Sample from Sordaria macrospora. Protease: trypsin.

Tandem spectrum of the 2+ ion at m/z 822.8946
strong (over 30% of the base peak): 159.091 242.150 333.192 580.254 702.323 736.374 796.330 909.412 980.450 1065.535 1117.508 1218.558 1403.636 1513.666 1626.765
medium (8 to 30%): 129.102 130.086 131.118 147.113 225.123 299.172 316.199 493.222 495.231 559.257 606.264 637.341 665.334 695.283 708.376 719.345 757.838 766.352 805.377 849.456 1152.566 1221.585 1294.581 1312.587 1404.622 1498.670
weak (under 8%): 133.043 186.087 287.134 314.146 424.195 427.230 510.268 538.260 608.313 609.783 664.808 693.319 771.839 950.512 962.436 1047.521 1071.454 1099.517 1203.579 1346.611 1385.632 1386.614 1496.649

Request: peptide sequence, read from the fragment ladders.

With m/z 822.8946 and charge 2+, the precursor has a neutral mass of 1643.775 Da.

y series, reading in from the C-terminus, initial value water plus a proton (19.018):
y1 147.113: +128.095 = K
y2 333.192: +186.079 = W
y3 493.222: +160.030 = C(+57.02)
y4 580.254: +87.032 = S
y5 695.283: +115.029 = D
y6 796.330: +101.047 = T
y7 909.412: +113.082 = L/I
y8 980.450: +71.038 = A
y9 1117.508: +137.058 = H
y10 1218.558: +101.050 = T
y11 1346.611: +128.053 = Q
y12 1403.636: +57.025 = G
Final y -> MH+: 241.15 = a gap that fits L/I + Q (order open)

Reading the b ions from the N-terminus, with a proton (1.007) as the start:
b2 242.150: +241.143 = a gap that fits L/I + Q (order open)
b3 299.172: +57.022 = G
b4 427.230: +128.058 = Q
b6 665.334: +238.104 = a gap that fits H + T (order open)
b7 736.374: +71.040 = A
b8 849.456: +113.082 = L/I
b9 950.512: +101.056 = T
b10 1065.535: +115.023 = D
b11 1152.566: +87.031 = S
b12 1312.587: +160.021 = C(+57.02)
b13 1498.670: +186.083 = W
From the last b ion up to MH+ less water: 128.10 = K

So far the sequence reads <241.143>GQTHALTDSC[Carbamidomethyl]WK, with masses in place of the unread parts. L stands for leucine or isoleucine, which have the same mass.

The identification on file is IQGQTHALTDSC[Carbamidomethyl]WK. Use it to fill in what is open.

- IQ: calculated 241.143, observed 241.143
Whole peptide: calculated 1643.773 Da, measured 1643.775.

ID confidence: 0.99
Fragment matches: y1-18 = 129.10; y1-17 = 130.09; immonium C(cam) = 133.04; y1 = 147.11; immonium W = 159.09; internal QG = 186.09; b2-17 = 225.12; b2 = 242.15; internal GQT = 287.13; b3 = 299.17; internal QGQ = 314.15; y2 = 333.19; internal GQTH = 424.20; b4 = 427.23; y3 = 493.22; b5-18 = 510.27; y9^2 = 559.26; y4 = 580.25; y10^2 = 609.78; a6 = 637.34; y11-18^2 = 664.81; b6 = 665.33; y12-18^2 = 693.32; y5 = 695.28; y12^2 = 702.32; a7 = 708.38; b7-17 = 719.35; b7 = 736.37; y13-17^2 = 757.84; y13^2 = 766.35; y6 = 796.33; b8 = 849.46; y7 = 909.41; b9 = 950.51; y8-18 = 962.44; y8 = 980.45; b10-18 = 1047.52; b10 = 1065.54; y9 = 1117.51; b11 = 1152.57; y10 = 1218.56; b12-18 = 1294.58; b12 = 1312.59; y11 = 1346.61; y12-18 = 1385.63; y12-17 = 1386.61; y12 = 1403.64; b13 = 1498.67